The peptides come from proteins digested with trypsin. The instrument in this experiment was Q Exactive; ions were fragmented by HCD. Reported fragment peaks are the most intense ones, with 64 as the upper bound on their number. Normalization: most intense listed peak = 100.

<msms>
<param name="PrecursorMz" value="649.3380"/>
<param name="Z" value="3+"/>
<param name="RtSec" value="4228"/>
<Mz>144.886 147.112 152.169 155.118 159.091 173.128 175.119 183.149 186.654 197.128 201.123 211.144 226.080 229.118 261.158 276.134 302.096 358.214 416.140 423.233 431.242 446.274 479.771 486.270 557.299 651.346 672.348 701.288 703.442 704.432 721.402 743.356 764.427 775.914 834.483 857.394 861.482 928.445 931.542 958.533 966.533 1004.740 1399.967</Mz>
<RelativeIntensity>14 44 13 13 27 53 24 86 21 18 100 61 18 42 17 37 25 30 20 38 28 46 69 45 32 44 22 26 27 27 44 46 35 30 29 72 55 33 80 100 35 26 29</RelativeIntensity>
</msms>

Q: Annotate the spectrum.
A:
ion	m/z
y1 +K	147.112
y3 +WL	446.274
y5 +FQ	721.402
y6 +L	834.483
y7 +P	931.542
b5	557.299
b7 +GE	743.356
b8 +N	857.394
b9 +A	928.445
b2-NH3	211.144
N(+0.98)GE internal	302.096
PLF internal	358.214
N(+0.98)GEN internal	416.140
PLFQ internal	486.270
PLFQW internal	672.348
imm. W	159.091

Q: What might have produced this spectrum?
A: KVDVN(+0.98)GENASPLFQWLK - 90%